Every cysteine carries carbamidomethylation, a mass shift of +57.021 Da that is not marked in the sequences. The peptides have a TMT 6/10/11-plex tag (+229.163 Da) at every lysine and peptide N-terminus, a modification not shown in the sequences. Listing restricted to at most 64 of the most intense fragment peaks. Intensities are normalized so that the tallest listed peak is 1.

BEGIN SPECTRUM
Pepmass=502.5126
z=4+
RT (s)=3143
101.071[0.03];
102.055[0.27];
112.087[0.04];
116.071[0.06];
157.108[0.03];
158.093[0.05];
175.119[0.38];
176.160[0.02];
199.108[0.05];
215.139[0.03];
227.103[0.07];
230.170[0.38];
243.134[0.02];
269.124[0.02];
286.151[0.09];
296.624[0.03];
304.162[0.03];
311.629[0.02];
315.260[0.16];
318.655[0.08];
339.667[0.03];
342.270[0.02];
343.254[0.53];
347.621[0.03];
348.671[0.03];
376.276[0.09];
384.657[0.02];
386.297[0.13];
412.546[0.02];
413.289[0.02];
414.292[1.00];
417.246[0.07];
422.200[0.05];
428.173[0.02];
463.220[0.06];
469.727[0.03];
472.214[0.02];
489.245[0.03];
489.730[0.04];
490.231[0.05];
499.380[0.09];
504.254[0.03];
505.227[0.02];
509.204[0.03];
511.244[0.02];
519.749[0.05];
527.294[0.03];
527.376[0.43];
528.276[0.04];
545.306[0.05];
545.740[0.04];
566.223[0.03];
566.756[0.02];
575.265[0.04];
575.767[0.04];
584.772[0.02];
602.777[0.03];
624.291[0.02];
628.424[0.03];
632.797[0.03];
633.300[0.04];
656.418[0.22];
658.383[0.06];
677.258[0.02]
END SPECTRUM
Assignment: LALESPEVQDLQLER and a calcium ion in place of two protons (+37.947 Da), position not fixed by the fragments (90%)
From protein: Vacuolar protein sorting-associated protein 37C (Vps37c, Q8R105) | Precursor neutral mass: 2006.021 Da
Peak annotations: 175.119: y1 | 304.162: y2 | 417.246: y3 | 545.306: y4 | 658.383: y5 | 519.749: y8 2+ | 632.797: y10 2+ | 343.254: b1 | 414.292: b2 | 527.376: b3 | 656.418: b4 | 157.108: y1-H2O | 158.093: y1-NH3 | 286.151: y2-H2O | 527.294: y4-H2O | 528.276: y4-NH3 | 575.265: y9-H2O 2+ | 315.260: a1 | 386.297: a2 | 499.380: a3 | 628.424: a4 | 199.108: internal-PE-CO | 215.139: internal-LE-CO | 227.103: internal-PE | 243.134: internal-LE | 101.071: imm(Q) | 102.055: imm(E) | 112.087: imm(R-NH3) | 230.170: tag ion | 575.767: y9-H2O 2+ M+1 | 633.300: y10 2+ M+1

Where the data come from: The sample derives from Mus musculus. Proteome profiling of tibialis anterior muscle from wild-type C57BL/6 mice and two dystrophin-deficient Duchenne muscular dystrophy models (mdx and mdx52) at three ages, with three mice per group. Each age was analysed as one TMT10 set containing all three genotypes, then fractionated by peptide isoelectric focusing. The sample: strain: C57BL/6 background; material: tibialis anterior muscle; health: mixed: healthy and Duchenne muscular dystrophy models; time: 80 weeks of age; multiplexed genotypes: wild type, mdx, mdx52 (3 mice each); fraction: IEF fraction 19. The protease used was trypsin. Spectra were recorded on Q Exactive using HCD fragmentation.